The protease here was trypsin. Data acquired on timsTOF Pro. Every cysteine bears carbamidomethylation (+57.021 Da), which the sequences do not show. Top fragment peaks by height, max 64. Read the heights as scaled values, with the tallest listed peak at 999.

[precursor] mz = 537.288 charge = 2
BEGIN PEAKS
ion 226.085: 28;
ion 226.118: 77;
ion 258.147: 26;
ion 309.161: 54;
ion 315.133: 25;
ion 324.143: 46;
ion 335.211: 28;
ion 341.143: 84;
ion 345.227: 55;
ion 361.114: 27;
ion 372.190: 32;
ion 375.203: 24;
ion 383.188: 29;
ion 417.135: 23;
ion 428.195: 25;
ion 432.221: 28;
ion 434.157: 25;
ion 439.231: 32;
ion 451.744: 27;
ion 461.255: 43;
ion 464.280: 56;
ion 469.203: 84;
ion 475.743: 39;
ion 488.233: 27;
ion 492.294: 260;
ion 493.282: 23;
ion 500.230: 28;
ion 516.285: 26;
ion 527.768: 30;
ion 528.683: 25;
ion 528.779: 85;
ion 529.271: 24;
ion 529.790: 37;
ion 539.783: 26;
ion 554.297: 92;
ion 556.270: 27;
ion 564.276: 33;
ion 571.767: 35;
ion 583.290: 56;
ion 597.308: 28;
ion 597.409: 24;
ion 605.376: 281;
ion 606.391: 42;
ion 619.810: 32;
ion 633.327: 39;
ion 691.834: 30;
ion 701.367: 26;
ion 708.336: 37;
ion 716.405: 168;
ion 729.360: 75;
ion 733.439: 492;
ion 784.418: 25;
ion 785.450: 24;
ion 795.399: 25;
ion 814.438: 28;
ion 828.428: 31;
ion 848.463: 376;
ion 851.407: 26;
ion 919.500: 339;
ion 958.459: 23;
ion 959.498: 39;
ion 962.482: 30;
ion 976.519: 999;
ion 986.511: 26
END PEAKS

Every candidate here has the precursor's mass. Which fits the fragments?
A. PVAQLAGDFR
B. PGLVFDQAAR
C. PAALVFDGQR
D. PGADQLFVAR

D, that is, PGADQLFVAR.

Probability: 99%
Explained peaks:
y3 345.227
y4 492.294
y5 605.376
y6 733.439
y7 848.463
y8 919.500
y9 976.519
b3 226.118
b4 341.143
b5 469.203
b7 729.360
b8 828.428
y6-NH3 716.405
y8-NH3++ 451.744
y9-NH3 959.498
b6-H2O 564.276
a7 701.367
parent-NH3++ 528.779